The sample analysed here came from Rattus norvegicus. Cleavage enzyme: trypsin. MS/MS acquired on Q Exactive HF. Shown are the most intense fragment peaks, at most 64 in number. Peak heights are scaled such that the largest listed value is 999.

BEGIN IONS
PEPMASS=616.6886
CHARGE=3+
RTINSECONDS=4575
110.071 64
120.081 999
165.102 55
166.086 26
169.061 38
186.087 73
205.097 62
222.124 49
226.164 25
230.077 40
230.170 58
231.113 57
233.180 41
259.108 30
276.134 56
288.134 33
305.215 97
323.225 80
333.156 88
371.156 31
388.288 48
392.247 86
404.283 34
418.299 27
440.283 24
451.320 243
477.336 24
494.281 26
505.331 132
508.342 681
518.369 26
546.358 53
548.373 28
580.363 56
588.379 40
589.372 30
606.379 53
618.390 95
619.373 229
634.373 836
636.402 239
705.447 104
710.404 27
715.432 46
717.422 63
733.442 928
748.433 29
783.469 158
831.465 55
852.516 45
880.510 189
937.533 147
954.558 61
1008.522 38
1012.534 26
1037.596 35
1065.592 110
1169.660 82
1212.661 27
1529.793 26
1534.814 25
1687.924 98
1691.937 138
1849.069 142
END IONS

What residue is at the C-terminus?
That is lysine (K).

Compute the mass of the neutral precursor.
Take the m/z, subtract 1.00728, multiply what remains by 3, and you get 1847.044 Da.

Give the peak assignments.
451.32: y(1) +K[TMTpro]
226.16: y(1)(2+)
508.34: y(2) +G
636.40: y(3) +Q
783.47: y(4) +F
392.25: b(1) +[TMTpro]-S
505.33: b(2) +I
634.37: b(3) +E
733.44: b(4) +V
880.51: b(5) +F
937.53: b(6) +G
1065.59: b(7) +Q
1212.66: b(8) +F
618.39: y(3)-H2O
619.37: y(3)-NH3
715.43: b(4)-H2O
477.34: a(2)
606.38: a(3)
705.45: a(4)
852.52: a(5)
1037.60: a(7)
186.09: int GQ
205.10: int FG
276.13: int QF
333.16: int FGQ
120.08: Imm-F
305.22: cleaved tag

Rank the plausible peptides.
#1 [TMTpro]-SIEVFGQFQGK[TMTpro] (confident)

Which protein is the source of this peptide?
Complement component C9 (C9, Q62930), residues 64 to 74.

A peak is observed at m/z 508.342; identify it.
The identity of the m/z 508.342 peak is y(2): the last 2 residues (GK), charge 1+.

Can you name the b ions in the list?
b1, b2, b3, b4, b5, b6, b7 and b8.

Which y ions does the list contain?
y1, y2, y3 and y4.